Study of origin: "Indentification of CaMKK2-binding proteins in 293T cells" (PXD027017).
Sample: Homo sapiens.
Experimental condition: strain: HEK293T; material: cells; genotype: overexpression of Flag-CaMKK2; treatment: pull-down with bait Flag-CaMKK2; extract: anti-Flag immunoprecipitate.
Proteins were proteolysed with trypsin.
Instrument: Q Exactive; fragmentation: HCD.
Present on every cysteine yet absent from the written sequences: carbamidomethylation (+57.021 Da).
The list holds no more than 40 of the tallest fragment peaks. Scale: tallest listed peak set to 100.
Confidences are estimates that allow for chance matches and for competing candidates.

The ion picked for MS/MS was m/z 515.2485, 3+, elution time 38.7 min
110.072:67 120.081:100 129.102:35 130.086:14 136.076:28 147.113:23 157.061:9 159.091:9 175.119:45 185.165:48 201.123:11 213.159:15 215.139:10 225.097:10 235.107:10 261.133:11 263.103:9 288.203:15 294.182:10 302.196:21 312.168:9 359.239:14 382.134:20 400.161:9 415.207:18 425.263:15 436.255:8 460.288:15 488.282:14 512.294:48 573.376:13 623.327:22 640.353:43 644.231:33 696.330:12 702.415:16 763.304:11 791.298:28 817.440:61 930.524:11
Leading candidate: DEHFDFIQSHIR
Probability: 99%
Alternative assignments: nothing close
Chemical formula: C69H98N20O21; Calculated monoisotopic mass: 1542.7215 Da; Precursor error: +1.4 ppm; Bonds covered: 8 of 11; Protein match: Cytoplasmic dynein 1 light intermediate chain 1 (DYNC1LI1, Q9Y6G9); Location: 261-272; Species: Homo sapiens; Observed mass: 1542.724 Da; Order not fixed by the main ion series: D1-H3, F4-D5
Identified fragments:
mz,ion
110.072,H immonium
120.081,F immonium
175.119,y1
225.097,int(SH)
235.107,int(FD-CO)
263.103,int(FD)
288.203,y2
312.168,y5-NH3++
382.134,b3
400.161,int(HFD)
425.263,y3
512.294,y4
623.327,y5-NH3
640.353,y5
644.231,b5
763.304,a6
791.298,b6
Likely also present: VLDELTLAR [z=2] - b2 213.159, y3 359.239, y4 460.288, y5 573.376, y6 702.415, y7 817.440, y8 930.524